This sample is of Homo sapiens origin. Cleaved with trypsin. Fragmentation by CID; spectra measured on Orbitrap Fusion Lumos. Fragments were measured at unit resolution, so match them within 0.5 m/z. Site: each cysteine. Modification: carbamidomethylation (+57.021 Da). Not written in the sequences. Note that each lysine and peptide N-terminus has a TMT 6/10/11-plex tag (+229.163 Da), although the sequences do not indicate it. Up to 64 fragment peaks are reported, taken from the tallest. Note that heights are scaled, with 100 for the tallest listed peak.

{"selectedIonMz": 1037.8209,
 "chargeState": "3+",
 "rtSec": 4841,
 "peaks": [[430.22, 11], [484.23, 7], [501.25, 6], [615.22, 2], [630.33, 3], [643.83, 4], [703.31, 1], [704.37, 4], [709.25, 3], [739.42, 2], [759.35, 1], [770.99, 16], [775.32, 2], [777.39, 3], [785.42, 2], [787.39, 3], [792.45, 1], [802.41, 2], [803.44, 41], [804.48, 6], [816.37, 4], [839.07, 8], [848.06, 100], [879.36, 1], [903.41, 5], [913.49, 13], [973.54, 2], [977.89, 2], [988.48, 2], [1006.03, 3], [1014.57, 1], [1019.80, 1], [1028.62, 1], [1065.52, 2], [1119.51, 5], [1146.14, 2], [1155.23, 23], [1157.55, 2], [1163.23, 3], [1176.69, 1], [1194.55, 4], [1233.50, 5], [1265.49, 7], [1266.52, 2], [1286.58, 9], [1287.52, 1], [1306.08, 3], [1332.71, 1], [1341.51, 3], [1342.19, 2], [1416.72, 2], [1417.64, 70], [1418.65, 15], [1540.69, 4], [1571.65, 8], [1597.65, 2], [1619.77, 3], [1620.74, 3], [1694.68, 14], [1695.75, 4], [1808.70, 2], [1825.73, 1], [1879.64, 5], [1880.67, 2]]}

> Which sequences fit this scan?
M[Oxidation]PETVPQEEMPGPPLNSESGEEAPTGR
Confidence: 99%

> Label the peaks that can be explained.
430.22 (y4), 501.25 (y5), 630.33 (y6), 759.35 (y7), 816.37 (y8), 903.41 (y9), 1119.51 (y11), 1233.50 (y12), 1540.69 (y15), 770.99 (y15^2+), 1694.68 (y17), 848.06 (y17^2+), 913.49 (y18^2+), 977.89 (y19^2+), 1155.23 (y22^2+), 704.37 (b4), 803.44 (b5), 1157.55 (b8), 1286.58 (b9), 643.83 (b9^2+), 1417.64 (b10), 1571.65 (b12), 1306.08 (b22^2+), 1341.51 (b23^2+), 484.23 (y5-NH3), 839.07 (y17-H2O^2+), 1808.70 (y18-NH3), 785.42 (b5-H2O), 804.48 (b5 isotope), 1287.52 (b9 isotope), 1418.65 (b10 isotope), 1695.75 (y17 isotope)

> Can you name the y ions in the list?
y4, y5, y6, y7, y8, y9, y11, y12, y15, y17, y18, y19 and y22.

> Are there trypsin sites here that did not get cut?
No missed sites.